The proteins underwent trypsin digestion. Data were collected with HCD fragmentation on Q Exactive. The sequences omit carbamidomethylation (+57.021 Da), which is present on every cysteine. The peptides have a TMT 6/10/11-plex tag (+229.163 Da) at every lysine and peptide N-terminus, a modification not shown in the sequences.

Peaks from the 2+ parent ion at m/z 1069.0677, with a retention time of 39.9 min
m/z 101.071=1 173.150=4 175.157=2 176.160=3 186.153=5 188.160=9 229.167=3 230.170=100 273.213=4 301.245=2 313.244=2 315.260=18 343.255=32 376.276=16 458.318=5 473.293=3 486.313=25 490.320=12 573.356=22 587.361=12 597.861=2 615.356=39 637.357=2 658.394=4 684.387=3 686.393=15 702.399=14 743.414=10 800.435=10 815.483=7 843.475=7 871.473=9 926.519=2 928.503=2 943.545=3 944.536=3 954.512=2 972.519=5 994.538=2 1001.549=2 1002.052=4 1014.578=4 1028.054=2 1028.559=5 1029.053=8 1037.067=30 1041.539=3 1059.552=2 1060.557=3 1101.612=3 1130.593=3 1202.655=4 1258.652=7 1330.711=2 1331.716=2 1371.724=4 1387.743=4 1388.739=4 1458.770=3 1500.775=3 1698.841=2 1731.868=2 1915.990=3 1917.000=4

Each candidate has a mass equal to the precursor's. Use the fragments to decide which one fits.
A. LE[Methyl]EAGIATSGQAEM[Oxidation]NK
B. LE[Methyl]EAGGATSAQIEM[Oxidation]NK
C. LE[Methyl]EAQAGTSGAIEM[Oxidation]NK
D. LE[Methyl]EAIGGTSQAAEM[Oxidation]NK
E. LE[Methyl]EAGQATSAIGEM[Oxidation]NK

Answer: B (LE[Methyl]EAGGATSAQIEM[Oxidation]NK). How many b and y ions does each candidate match? 10 for A, 16 for B, 11 for C, 11 for D and 12 for E.

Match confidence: 90%
Explained peaks: 101.071 is immonium Q | 230.170 is intact tag | 315.260 is a1 | 343.255 is b1 | 376.276 is y1 | 458.318 is a2 | 473.293 is y2-NH3 | 486.313 is b2 | 490.320 is y2 | 573.356 is y3-CH4SO | 587.361 is a3 | 615.356 is b3 | 637.357 is y3 | 658.394 is a4 | 686.393 is b4 | 702.399 is y4-CH4SO | 743.414 is b5 | 800.435 is b6 | 815.483 is y5-CH4SO | 843.475 is a7 | 871.473 is b7 | 943.545 is y6-CH4SO | 954.512 is b8-H2O | 972.519 is b8 | 1014.578 is y7-CH4SO | 1037.067 is p-CH4SO++ | 1041.539 is b9-H2O | 1059.552 is b9 | 1060.557 is p-NH3++ | 1101.612 is y8-CH4SO | 1130.593 is b10 | 1202.655 is y9-CH4SO | 1258.652 is b11 | 1330.711 is y11-CH4SO | 1331.716 is y11-CH4SO isotope | 1371.724 is b12 | 1387.743 is y12-CH4SO | 1388.739 is y12-CH4SO isotope | 1458.770 is y13-CH4SO | 1500.775 is b13